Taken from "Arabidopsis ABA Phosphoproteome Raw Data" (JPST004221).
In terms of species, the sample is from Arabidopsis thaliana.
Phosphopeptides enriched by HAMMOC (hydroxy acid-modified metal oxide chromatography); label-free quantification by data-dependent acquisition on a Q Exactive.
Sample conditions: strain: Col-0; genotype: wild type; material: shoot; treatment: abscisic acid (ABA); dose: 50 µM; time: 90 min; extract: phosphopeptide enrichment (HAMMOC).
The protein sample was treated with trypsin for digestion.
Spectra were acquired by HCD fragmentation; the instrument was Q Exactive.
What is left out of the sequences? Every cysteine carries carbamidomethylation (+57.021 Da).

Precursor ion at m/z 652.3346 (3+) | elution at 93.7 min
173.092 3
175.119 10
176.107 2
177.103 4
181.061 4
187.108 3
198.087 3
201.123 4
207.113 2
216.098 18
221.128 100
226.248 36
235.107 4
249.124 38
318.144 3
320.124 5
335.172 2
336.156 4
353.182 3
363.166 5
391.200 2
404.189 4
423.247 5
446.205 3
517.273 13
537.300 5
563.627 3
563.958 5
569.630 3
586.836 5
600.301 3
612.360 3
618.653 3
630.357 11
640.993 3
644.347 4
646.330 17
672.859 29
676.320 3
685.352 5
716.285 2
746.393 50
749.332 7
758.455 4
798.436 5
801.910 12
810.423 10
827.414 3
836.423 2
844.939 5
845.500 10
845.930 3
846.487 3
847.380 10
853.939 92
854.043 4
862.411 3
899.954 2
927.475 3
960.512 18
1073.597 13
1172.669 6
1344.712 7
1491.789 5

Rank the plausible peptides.
  TFSQFGDVIDSKIINDR [0.99]

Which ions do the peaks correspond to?
y1 175.12; y3 404.19; y4 517.27; y5 630.36; y6 758.46; y7++ 423.25; y8 960.51; y9 1073.60; y9++ 537.30; y10 1172.67; y10++ 586.84; y11++ 644.35; y12 1344.71; y12++ 672.86; y13 1491.79; y13++ 746.39; y14++ 810.42; y15++ 853.94; y15+++ 569.63; y16++ 927.48; y16+++ 618.65; b2 249.12; b3 336.16; y14-NH3++ 801.91; y15-H2O++ 844.94; b3-H2O 318.14; b4-H2O 446.21; a2 221.13; precursor-H2O+++ 646.33; int(SQ-H2O) 198.09; int(FS-CO) 207.11; int(SQ) 216.10; int(FS) 235.11; int(FGD) 320.12; int(FSQ) 363.17